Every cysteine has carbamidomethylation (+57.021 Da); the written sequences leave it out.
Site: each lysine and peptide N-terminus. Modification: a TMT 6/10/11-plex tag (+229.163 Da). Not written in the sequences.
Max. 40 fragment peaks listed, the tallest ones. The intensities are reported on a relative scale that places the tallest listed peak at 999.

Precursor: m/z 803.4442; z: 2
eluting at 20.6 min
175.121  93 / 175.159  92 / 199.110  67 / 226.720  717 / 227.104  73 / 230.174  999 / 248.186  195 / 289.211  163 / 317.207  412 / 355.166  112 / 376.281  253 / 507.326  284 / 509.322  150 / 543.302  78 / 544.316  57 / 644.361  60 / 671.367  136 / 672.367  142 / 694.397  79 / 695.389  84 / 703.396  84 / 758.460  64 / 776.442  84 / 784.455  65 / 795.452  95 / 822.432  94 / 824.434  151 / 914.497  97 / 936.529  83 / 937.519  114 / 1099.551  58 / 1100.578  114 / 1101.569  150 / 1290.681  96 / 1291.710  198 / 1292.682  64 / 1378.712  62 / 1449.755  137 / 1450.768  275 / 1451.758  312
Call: SPEQIEADMK
How sure: 99%
Backbone bonds with an ion: 6 of 9
Taxon: Arabidopsis thaliana
Stretches of unproven order: P2-E3, E6-D8
Identified fragments:
376.281 y1
507.326 y2
822.432 y5
317.207 b1
543.302 b3
671.367 b4
784.455 b5
1099.551 b8
289.211 a1
355.166 int(PEQ)
230.174 whole tag

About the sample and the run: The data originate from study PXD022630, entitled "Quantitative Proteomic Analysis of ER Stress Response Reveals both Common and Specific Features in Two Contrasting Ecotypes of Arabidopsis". Material from Arabidopsis thaliana was analysed. The sample: material: whole seedlings. Protease: trypsin. MS/MS on Q Exactive, fragmentation by HCD.